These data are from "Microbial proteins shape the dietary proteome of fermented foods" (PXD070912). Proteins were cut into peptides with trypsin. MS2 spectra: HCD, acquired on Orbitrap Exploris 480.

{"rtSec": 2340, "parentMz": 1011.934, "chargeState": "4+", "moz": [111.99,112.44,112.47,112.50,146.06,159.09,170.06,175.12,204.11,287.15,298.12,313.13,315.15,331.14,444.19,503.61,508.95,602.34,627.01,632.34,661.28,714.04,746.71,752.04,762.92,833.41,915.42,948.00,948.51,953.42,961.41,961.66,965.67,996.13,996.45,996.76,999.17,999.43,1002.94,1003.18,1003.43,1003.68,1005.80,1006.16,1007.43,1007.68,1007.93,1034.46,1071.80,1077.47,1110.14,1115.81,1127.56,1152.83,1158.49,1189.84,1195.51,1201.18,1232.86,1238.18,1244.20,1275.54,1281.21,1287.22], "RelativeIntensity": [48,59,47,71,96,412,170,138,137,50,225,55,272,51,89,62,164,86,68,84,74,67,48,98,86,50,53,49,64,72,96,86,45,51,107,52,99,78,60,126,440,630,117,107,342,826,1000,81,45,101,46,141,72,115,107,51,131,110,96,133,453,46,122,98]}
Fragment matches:
159.09: imm W
175.12: y1
287.15: a2
298.12: b2-NH3
315.15: b2
444.19: b3
508.95: y13+++
602.34: y10++
632.34: y16+++
752.04: y19+++
762.92: y13++
833.41: y21+++
948.00: y16++
1007.43: precursor-H2O++++
1007.68: precursor-NH3++++
1007.93: precursor-NH3++++ isotope
1034.46: y26+++
1077.47: y27+++
1115.81: y28+++
1127.56: y19++
1158.49: y29+++
1201.18: y30+++
1244.20: y31+++
Peptide candidates:
* WQEQQDEDEDEDEDDEDEQIPSHP[Oxidation]PRRPSHGKR (10%)
* WQEQQDEDEDEDEDDEDEQIPSHPP[Oxidation]RRPSHGKR (10%)
* WQEQQDEDEDEDEDDEDEQIPSHPPRRP[Oxidation]SHGKR (10%)
* WQEQQDEDEDEDEDDEDEQIPSHPPRRPSH[Oxidation]GKR (5%)
Positional isomers that this scan does not fully resolve.
Measured neutral mass: 4043.707 Da